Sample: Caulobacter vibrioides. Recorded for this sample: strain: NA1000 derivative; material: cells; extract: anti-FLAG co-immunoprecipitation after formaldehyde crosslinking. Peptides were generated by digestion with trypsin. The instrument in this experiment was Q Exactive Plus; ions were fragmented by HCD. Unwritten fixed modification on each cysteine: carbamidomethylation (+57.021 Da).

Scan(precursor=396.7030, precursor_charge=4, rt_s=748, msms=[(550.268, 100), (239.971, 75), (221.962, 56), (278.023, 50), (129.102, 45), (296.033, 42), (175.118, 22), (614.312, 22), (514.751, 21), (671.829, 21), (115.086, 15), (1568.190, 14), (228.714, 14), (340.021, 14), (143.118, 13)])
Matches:
1. AAVDKAGQYAYRDR (prob. 0.90)
Calculated mass: 1582.7852 Da; Share of listed intensity explained: 38%; Backbone bonds with an ion: 5 of 13; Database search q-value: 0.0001; Protein match: Large ribosomal subunit protein bL20 (rplT, B8H308); Residues: 37-50; Taxon: Caulobacter vibrioides; Order not fixed by the main ion series: A1-V3, G7-D13
Explained peaks: 175.118 [y1], 514.751 [y8++], 550.268 [y9++], 614.312 [y10++], 671.829 [y11++], 115.086 [a2]